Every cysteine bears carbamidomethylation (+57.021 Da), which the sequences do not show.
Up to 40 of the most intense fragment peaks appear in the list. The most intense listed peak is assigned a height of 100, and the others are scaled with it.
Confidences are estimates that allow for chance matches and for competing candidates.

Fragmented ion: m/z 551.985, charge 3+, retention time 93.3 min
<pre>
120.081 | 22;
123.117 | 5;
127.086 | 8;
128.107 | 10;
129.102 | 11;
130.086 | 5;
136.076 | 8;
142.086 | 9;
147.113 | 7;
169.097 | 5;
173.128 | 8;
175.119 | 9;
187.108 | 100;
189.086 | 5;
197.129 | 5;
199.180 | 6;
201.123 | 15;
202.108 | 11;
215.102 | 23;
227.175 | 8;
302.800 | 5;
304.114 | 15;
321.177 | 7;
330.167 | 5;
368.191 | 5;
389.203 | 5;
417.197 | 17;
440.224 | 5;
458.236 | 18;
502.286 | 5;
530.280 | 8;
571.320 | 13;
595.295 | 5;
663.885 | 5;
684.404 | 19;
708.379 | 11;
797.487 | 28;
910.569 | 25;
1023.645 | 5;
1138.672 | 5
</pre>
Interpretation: DVLSTDILILIHSSK, probability 99%
Calculated monoisotopic mass: 1652.9349 Da | Bonds covered: 11 of 14 | Source protein: Unconventional myosin-VIIb (Myo7b, Q99MZ6) | Location: 571-585 | Species: Mus musculus | Observed mass: 1652.933 Da | Order not fixed by the main ion series: D1-V2, S4-T5
Labelled peaks: 187.108: a(2) | 797.487: y(7) | 910.569: y(8) | 215.102: b(2) | 684.404: y(6) | 458.236: y(4) | 417.197: int LSTD | 201.123: int LS | 304.114: int STD | 571.320: y(5) | 129.102: y(1)-H2O | 173.128: int LS-CO | 227.175: int IL | 147.113: y(1) | 321.177: y(3) | 199.180: int IL-CO | 330.167: int TDI | 663.885: y(12) 2+ | 130.086: y(1)-NH3 | 1138.672: y(10) | 440.224: y(4)-H2O | 1023.645: y(9) | 189.086: int ST

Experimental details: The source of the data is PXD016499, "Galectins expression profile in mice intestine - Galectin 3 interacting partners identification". The sample originates from Mus musculus. Sample details: strain: C57BL/6; material: jejunum enterocytes. Protease used: trypsin. Fragment ions were generated by HCD.